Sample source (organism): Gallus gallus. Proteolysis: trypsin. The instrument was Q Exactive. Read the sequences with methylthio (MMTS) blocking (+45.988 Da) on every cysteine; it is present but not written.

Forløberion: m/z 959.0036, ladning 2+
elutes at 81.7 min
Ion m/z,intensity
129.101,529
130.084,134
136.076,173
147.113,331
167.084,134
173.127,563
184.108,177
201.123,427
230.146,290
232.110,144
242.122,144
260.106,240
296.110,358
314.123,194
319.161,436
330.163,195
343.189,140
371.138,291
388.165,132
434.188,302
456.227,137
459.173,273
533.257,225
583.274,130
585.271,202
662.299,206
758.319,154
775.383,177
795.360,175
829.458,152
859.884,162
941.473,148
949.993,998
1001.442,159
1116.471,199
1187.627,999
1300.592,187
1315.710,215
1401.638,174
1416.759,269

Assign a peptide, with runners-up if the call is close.
- QMAGLTKPTTIIEVDGDK, confident, 99%

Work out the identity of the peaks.
129.101,y1-18
130.084,y1-17
147.113,y1
232.110,a2
260.106,b2
319.161,y3
371.138,b4-17
388.165,b4
434.188,y4
533.257,y5
585.271,b6-17
662.299,y6
775.383,y7
829.458,y16^2+
949.993,p-18^2+
1315.710,y12
1416.759,y13

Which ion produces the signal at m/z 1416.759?
Peak at m/z 1416.759, assigned y13: the last 13 residues (TKPTTIIEVDGDK), charge 1+.